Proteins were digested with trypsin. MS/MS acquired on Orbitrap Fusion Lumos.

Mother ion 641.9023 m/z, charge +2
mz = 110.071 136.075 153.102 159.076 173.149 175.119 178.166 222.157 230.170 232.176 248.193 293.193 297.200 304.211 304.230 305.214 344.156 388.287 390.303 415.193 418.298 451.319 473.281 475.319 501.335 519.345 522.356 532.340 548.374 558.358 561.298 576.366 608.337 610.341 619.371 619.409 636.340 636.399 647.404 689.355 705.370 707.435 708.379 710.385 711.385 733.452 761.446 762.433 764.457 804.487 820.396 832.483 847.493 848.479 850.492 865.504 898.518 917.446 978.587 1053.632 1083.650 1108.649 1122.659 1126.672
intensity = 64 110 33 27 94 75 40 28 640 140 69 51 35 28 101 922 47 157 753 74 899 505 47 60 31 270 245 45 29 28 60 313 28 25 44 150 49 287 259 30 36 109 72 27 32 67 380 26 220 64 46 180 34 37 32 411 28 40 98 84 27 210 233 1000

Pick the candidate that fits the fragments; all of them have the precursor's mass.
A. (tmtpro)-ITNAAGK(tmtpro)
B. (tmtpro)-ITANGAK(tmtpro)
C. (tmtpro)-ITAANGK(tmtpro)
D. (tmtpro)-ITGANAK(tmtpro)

(tmtpro)-ITGANAK(tmtpro), listed as D. Matched b and y ions: 6 for A, 8 for B, 6 for C and 12 for D.

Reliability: confident, 99%
Assignments:
cleaved tag: 305.214
b1: 418.298
a1: 390.303
y1: 451.319
y6: 865.504
b5: 761.446
b3: 576.366
y3: 636.399
b2: 519.345
b4: 647.404
y2: 522.356
y5: 764.457
b6: 832.483
a4: 619.409
y4: 707.435
a5: 733.452
a6: 804.487
int(TGAN): 344.156
y3-NH3: 619.371
y6-NH3: 848.479
y6-H2O: 847.493
b2-H2O: 501.335
a3: 548.374
b3-H2O: 558.358
int(TG): 159.076